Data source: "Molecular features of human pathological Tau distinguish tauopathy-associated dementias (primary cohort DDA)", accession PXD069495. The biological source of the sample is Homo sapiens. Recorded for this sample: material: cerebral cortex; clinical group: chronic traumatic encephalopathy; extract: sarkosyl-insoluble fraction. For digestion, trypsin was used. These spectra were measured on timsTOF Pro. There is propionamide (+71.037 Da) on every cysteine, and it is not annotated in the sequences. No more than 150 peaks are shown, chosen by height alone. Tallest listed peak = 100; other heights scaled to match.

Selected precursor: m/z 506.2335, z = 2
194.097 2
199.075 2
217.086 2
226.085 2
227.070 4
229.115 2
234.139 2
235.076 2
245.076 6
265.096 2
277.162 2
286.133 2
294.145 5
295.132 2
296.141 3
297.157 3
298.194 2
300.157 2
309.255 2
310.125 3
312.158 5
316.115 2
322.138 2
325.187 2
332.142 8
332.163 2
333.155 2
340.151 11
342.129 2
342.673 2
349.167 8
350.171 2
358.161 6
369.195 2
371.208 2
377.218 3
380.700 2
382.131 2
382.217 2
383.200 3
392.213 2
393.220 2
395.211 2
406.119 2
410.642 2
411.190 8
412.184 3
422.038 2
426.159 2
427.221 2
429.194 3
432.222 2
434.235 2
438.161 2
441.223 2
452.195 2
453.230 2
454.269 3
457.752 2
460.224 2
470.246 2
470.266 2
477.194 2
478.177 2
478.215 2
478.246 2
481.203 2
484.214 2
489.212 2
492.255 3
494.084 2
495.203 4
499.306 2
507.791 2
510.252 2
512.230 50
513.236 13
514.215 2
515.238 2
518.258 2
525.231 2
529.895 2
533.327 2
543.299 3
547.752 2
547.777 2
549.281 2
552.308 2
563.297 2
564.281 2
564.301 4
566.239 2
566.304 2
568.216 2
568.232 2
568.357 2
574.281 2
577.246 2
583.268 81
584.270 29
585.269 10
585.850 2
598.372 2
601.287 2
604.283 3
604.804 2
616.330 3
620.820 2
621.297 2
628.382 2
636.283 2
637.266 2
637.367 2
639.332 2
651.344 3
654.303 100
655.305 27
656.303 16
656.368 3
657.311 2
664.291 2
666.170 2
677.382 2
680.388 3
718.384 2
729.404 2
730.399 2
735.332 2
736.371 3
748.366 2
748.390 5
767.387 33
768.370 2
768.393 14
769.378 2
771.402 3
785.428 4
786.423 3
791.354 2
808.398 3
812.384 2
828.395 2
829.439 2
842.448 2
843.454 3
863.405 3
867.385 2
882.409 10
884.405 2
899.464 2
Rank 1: EDLAAYCR (prob. 99%)
PTMs: only the fixed ones
Precursor mass error: +3.3 ppm
Share of listed intensity explained: 63%
Bonds covered: 6 of 7
Protein: 2',3'-cyclic-nucleotide 3'-phosphodiesterase (CNP, P09543)
Protein positions: 105-112
Organism: Homo sapiens
Measured neutral mass: 1010.452 Da
Peptide ends: one end was not made by the enzyme
Identified fragments: 217.086 -> a2, 227.070 -> b2-H2O, 245.076 -> b2, 300.157 -> DLA internal, 332.142 -> y2-NH3, 340.151 -> b3-H2O, 349.167 -> y2, 350.171 -> y2 M+1, 358.161 -> b3, 411.190 -> b4-H2O, 429.194 -> b4, 495.203 -> y3-NH3, 512.230 -> y3, 513.236 -> y3 M+1, 566.239 -> y4-NH3, 583.268 -> y4, 584.270 -> y4 M+1, 585.269 -> y4 M+2, 637.266 -> y5-NH3, 654.303 -> y5, 655.305 -> y5 M+1, 656.303 -> y5 M+2, 657.311 -> y5 M+3, 767.387 -> y6, 768.393 -> y6 M+1, 882.409 -> y7